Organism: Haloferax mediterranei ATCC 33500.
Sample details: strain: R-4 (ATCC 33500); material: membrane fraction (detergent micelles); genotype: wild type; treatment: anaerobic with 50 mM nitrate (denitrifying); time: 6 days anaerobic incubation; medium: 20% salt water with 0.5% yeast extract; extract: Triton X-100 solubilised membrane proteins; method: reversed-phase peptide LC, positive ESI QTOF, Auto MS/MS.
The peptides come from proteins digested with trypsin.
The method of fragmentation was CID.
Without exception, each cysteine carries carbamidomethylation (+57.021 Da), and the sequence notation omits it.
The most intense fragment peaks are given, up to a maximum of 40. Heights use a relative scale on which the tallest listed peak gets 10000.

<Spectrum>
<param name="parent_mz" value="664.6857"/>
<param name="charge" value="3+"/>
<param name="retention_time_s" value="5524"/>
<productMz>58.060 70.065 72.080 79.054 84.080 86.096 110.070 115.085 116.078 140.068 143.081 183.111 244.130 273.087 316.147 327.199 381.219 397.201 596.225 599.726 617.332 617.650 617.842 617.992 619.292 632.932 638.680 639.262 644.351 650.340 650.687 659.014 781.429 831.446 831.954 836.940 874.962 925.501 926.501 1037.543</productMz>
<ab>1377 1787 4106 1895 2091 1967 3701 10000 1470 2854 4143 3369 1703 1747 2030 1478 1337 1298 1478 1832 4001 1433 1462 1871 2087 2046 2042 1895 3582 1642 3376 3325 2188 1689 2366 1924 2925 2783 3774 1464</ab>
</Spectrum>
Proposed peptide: no reliable match